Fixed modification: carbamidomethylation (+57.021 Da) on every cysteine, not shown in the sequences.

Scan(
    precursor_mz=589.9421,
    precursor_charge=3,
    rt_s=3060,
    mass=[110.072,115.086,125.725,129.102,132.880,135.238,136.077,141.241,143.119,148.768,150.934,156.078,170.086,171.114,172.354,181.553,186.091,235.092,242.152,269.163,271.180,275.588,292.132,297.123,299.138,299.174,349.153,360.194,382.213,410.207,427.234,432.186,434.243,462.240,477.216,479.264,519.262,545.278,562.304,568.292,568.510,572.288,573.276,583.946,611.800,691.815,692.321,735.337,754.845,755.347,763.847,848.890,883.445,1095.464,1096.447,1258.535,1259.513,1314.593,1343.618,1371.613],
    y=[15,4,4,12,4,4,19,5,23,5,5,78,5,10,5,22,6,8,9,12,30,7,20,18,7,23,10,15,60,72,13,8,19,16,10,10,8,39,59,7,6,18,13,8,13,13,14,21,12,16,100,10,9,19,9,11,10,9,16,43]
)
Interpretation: AGLGSCSFARVDDYLH (prob. 90%)
Modifications: only the fixed ones | Molecular formula: C76H114N22O25S | Theoretical neutral mass: 1766.8046 Da | Explained intensity: 37% | Bond coverage: 8 of 15 | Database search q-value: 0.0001 | Protein match: Ran-binding protein 10 (RANBP10, Q6VN20) | Organism: Homo sapiens | Order taken from the database: G2-L3, F8-Y14
Assignments: imm H (110.07) | imm Y (136.08) | y1 (156.08) | b3 (242.15) | y2 (269.16) | a4 (271.18) | b4 (299.17) | y9(2+) (568.29) | precursor-18(3+) (583.95) | y10(2+) (611.80) | y11(2+) (691.82) | y11(2+) isotope (692.32) | y12(2+) (735.34) | y13-18(2+) (754.85) | y13-18(2+) isotope (755.35) | y13(2+) (763.85) | y15(2+) (848.89)

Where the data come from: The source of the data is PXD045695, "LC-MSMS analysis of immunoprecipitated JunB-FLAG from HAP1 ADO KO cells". Biological source: Homo sapiens. The proteins had been digested by trypsin. Run on Orbitrap Eclipse, fragmented with HCD.